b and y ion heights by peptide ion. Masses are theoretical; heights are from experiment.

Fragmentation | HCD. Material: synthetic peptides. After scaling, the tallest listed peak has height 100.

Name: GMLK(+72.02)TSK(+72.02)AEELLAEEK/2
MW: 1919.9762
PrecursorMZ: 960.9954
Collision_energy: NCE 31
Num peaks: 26
147.113 100 y_1
189.069 68 b_2
276.155 71 y_2
405.198 53 y_3
476.235 64 y_4
502.269 48 b_4
589.319 30 y_5
603.317 27 b_5
610.297 54 b_10²⁺
616.324 2 y_10²⁺
659.840 9 y_11²⁺
690.349 20 b_6
723.381 34 b_12²⁺
810.422 2 y_13²⁺
823.421 17 b_14²⁺
831.446 35 y_7
866.964 2 y_14²⁺
932.485 2 y_15²⁺
960.488 34 y_8
961.502 98 b_8
1031.526 36 y_9
1090.545 15 b_9
1231.642 14 y_10
1318.674 20 y_11
1419.721 28 y_12
1732.922 2 y_14

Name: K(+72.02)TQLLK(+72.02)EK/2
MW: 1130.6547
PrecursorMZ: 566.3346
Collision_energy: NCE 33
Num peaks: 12
147.113 20 y_1
272.160 58 b_4²⁺
276.155 15 y_2
295.181 1 y_4²⁺
302.171 2 b_2
476.271 48 y_3
543.314 13 b_4
589.356 55 y_4
656.398 13 b_5
856.514 3 b_6
931.546 100 y_7
985.556 1 b_7

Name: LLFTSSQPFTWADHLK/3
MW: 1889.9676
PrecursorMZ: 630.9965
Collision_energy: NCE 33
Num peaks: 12
147.113 19 y_1
227.175 44 b_2
260.197 11 y_2
397.256 14 y_3
512.283 13 y_4
557.788 6 y_9²⁺
583.320 22 y_5
769.399 18 y_6
832.907 18 y_14²⁺
870.447 28 y_7
1017.515 12 y_8
1114.568 100 y_9

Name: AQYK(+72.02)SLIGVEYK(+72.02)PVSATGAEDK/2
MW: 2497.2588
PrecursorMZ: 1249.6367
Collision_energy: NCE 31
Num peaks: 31
147.113 12 y_1
200.103 23 b_2
262.140 12 y_2
363.166 14 b_3
391.182 4 y_3
462.219 9 y_4
519.241 8 y_5
563.282 14 b_4
620.289 15 y_6
650.314 6 b_5
691.326 14 y_7
763.398 26 b_6
778.358 27 y_8
876.483 13 b_7
933.504 7 b_8
974.479 100 y_10
990.520 2 b_17²⁺
1019.031 2 b_18²⁺
1032.572 11 b_9
1054.549 4 b_19²⁺
1161.615 4 b_10
1174.595 9 y_11
1324.678 1 b_11
1337.658 9 y_12
1466.701 21 y_13
1524.794 2 b_12
1565.769 5 y_14
1622.791 42 y_15
1735.875 5 y_16
1848.959 3 y_17
1935.991 3 y_18

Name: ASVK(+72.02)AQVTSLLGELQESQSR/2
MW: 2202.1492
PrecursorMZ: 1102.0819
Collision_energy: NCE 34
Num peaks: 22
159.076 2 b_2
175.119 21 y_1
258.145 6 b_3
262.151 8 y_2
390.210 5 y_3
458.261 24 b_4
477.242 28 y_4
529.298 8 b_5
606.284 14 y_5
657.357 7 b_6
734.343 17 y_6
756.425 8 b_7
847.427 32 y_7
976.469 12 y_8
1033.491 97 y_9
1146.575 61 y_10
1259.659 27 y_11
1346.691 49 y_12
1447.739 100 y_13
1546.807 44 y_14
1674.866 33 y_15
1745.903 33 y_16

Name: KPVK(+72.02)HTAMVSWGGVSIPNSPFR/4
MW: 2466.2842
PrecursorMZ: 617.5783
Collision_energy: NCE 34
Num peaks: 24
175.119 12 y_1
325.223 1 b_3
359.188 17 y_6²⁺
417.745 4 b_7²⁺
419.240 4 y_3
483.265 5 b_8²⁺
506.272 7 y_4
532.800 6 b_9²⁺
576.316 8 b_10²⁺
620.315 11 y_5
662.398 1 b_5
669.355 3 b_11²⁺
697.866 7 b_12²⁺
717.368 100 y_6
726.377 19 b_13²⁺
775.911 3 b_14²⁺
819.427 2 b_15²⁺
830.452 4 y_7
834.483 2 b_7
917.484 11 y_8
965.524 5 b_8
1064.592 9 b_9
1151.624 7 b_10
1451.746 1 b_13

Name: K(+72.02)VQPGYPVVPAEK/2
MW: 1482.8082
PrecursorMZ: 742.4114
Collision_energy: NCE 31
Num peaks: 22
147.113 20 y_1
276.155 17 y_2
300.192 57 b_2
347.193 3 y_3
370.221 1 y_7²⁺
428.250 46 b_3
444.245 100 y_4
480.263 1 y_9²⁺
525.303 1 b_4
528.790 2 y_10²⁺
543.314 17 y_5
592.819 2 y_11²⁺
642.382 1 y_6
739.435 35 y_7
745.388 2 b_6
842.441 1 b_7
902.498 1 y_8
941.509 3 b_8
959.520 7 y_9
1056.572 46 y_10
1184.631 2 y_11
1283.699 1 y_12

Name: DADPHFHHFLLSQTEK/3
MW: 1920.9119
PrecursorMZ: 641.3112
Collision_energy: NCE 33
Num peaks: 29
147.113 50 y_1
187.071 100 b_2
276.155 23 y_2
302.098 32 b_3
377.203 21 y_3
410.672 4 b_7²⁺
479.202 36 b_8²⁺
505.262 10 y_4
536.210 18 b_5
551.798 43 y_9²⁺
552.736 19 b_9²⁺
592.294 60 y_5
609.278 23 b_10²⁺
620.328 15 y_10²⁺
665.820 8 b_11²⁺
683.278 14 b_6
693.862 30 y_11²⁺
705.378 66 y_6
709.336 5 b_12²⁺
762.391 38 y_12²⁺
810.918 67 y_13²⁺
818.462 76 y_7
820.337 44 b_7
957.396 15 b_8
965.530 65 y_8
1102.589 35 y_9
1217.549 4 b_10
1239.648 16 y_10
1386.716 10 y_11

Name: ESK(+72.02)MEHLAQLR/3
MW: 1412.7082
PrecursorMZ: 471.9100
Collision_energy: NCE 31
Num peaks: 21
175.119 85 y_1
208.634 1 y_3²⁺
217.082 4 b_2
288.203 34 y_2
300.695 1 y_5²⁺
369.224 100 y_6²⁺
416.262 33 y_3
417.198 1 b_3
433.746 25 y_7²⁺
487.299 92 y_4
499.266 86 y_8²⁺
548.238 1 b_4
599.324 49 y_9²⁺
600.383 82 y_5
620.306 1 b_10²⁺
642.840 18 y_10²⁺
677.281 1 b_5
737.442 26 y_6
814.340 2 b_6
866.484 11 y_7
997.525 4 y_8